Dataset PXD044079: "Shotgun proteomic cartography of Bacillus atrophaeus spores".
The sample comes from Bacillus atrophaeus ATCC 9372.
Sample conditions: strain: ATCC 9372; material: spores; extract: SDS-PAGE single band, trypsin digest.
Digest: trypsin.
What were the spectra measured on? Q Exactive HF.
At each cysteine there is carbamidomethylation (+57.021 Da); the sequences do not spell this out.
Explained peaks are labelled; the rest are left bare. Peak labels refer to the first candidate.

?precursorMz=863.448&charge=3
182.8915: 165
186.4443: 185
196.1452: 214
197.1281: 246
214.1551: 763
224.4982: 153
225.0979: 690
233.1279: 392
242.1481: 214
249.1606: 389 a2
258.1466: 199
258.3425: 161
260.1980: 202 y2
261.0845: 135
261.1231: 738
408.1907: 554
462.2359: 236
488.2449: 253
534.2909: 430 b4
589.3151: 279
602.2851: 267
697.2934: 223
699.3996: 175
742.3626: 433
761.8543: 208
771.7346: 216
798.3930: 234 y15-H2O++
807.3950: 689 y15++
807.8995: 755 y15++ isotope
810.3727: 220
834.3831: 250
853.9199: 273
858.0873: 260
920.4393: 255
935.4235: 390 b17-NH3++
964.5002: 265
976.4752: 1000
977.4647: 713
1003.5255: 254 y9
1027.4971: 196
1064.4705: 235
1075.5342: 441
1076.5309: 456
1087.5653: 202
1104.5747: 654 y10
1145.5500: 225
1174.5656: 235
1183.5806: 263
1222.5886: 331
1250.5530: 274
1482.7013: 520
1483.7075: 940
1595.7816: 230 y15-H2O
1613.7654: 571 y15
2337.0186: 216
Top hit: YLKEQSIIPSMGHTDADSELLLK
Assignment confidence: 60%